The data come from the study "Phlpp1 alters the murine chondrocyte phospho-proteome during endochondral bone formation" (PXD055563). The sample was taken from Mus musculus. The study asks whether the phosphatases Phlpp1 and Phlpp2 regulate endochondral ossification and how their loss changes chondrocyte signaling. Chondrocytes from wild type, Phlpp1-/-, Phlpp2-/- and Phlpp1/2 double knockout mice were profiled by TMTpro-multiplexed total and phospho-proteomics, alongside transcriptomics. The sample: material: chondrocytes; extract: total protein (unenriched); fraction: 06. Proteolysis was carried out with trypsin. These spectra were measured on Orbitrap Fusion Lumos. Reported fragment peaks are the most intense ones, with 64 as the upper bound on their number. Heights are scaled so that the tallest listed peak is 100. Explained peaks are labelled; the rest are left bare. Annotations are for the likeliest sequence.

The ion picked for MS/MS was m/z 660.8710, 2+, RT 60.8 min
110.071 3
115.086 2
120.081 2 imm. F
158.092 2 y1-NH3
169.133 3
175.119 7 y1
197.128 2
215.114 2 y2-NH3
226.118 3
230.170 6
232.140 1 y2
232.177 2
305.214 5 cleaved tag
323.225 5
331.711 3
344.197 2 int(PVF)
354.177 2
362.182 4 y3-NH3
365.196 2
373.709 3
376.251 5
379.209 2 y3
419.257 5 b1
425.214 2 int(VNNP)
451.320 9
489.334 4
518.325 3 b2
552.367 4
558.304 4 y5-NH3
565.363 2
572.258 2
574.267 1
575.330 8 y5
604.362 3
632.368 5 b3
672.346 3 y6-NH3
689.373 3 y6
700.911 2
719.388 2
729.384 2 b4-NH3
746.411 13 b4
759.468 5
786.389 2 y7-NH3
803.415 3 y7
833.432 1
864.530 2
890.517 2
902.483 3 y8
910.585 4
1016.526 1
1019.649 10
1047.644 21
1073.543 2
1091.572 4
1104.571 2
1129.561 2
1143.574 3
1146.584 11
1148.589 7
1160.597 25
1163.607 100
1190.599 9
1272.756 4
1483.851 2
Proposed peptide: [TMTpro]-NVNNPVFGR - near certain, 99%
Molecular formula: C52[13C]7H94N16[15N]2O16
Calculated mass: 1319.7271 Da
Matched intensity: 22%
Source protein: Calpain-6 (Capn6, O35646)
Position in protein: 342-350
Precursor neutral mass: 1319.727 Da